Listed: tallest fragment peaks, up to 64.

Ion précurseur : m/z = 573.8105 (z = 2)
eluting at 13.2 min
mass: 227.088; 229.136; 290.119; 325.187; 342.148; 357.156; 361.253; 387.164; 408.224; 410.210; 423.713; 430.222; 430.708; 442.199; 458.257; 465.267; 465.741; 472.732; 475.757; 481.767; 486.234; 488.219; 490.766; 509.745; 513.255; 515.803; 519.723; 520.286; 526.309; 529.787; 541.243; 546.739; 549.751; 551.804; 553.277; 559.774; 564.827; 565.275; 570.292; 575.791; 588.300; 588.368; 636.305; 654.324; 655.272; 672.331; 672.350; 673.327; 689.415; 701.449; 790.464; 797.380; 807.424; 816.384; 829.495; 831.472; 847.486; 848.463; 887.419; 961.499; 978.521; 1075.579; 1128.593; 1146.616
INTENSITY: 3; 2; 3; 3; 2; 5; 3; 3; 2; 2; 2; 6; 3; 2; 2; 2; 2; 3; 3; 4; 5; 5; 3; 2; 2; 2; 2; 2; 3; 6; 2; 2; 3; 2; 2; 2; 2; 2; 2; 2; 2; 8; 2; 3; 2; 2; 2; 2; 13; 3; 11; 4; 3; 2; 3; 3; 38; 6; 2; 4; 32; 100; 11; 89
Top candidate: APMGTTINTIK (prob. 99%)
Modified residues: none
Theoretical neutral mass: 1145.6114 Da
Matched intensity: 70%
Cleavages seen: 8 of 10
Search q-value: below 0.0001
Protein's organism: Akkermansia muciniphila
Neutral mass: 1145.606 Da
Labelled peaks:
- b4, 357.156
- y4-NH3, 458.257
- y10-NH3 2+, 529.787
- b6-H2O, 541.243
- y5, 588.368
- b7-H2O, 654.324
- b7, 672.331
- y6, 689.415
- y7, 790.464
- y8, 847.486
- b9, 887.419
- y9-NH3, 961.499
- y9, 978.521
- y10, 1075.579
- prec, 1146.616

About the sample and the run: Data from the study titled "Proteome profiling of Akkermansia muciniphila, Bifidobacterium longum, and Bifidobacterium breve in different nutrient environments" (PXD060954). The sample was sourced from Akkermansia muciniphila ATCC BAA-835. Proteins were subjected to digestion with trypsin. Data were collected on timsTOF Pro.